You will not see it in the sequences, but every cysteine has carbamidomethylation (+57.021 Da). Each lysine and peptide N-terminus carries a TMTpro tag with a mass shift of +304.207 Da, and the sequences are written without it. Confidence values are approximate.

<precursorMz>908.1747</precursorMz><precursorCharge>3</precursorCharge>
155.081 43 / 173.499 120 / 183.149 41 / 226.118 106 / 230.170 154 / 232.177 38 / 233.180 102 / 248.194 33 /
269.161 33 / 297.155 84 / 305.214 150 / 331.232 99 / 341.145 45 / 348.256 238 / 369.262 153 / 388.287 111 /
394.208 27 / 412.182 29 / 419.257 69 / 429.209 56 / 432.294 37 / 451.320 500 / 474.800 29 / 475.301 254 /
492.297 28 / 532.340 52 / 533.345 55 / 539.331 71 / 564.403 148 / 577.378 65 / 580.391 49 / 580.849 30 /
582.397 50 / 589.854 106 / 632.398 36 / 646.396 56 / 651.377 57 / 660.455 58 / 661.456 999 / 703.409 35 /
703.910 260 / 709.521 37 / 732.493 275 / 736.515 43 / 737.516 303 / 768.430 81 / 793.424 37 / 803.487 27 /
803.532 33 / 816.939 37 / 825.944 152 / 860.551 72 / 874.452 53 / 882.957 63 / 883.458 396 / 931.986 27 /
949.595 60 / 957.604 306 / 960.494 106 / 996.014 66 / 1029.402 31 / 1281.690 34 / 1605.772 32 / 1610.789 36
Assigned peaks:
| m/z | ion |
|---|---|
| 451.320 | y1 +K |
| 564.403 | y2 +L |
| 661.456 | y3 +P |
| 331.232 | y3 2+ |
| 732.493 | y4 +A |
| 803.532 | y5 +A |
| 860.551 | y6 +G |
| 957.604 | y7 +P |
| 737.516 | b1 +K |
| 369.262 | b1 2+ |
| 949.595 | b3 +PD |
| 475.301 | b3 2+ |
| 539.331 | b4 2+ +Q |
| 589.854 | b5 2+ +T |
| 646.396 | b6 2+ +L |
| 703.910 | b7 2+ +D |
| 768.430 | b8 2+ +E |
| 825.944 | b9 2+ +D |
| 883.458 | b10 2+ +D |
| 931.986 | b11 2+ +P |
| 960.494 | b12 2+ +G |
| 996.014 | b13 2+ +A |
| 580.849 | b5-H2O 2+ |
| 816.939 | b9-H2O 2+ |
| 874.452 | b10-H2O 2+ |
| 709.521 | a1 |
| 155.081 | internal PG |
| 226.118 | internal PGA |
| 297.155 | internal PGAA |
| 341.145 | internal PDQ |
| 394.208 | internal PGAAP |
| 305.214 | intact tag |
ID: KPDQTLDEDDPGAAPLK 99%
Modifications: only the fixed ones
Elemental formula: C101[13C]21H199N23[15N]6O39
Share of listed intensity explained: 73%
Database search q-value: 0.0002
From protein: Basigin (Bsg, P26453)
Position in protein: 353-369
Protein's organism: Rattus norvegicus
Measured neutral mass: 2721.502 Da
Residues the ladder does not order: P2-D3

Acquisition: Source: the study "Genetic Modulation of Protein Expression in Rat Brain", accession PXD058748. The sample under study is from Rattus norvegicus. Recorded for this sample: material: whole brain. The peptides come from proteins digested with trypsin. Acquisition details: instrument Orbitrap Fusion, fragmentation HCD.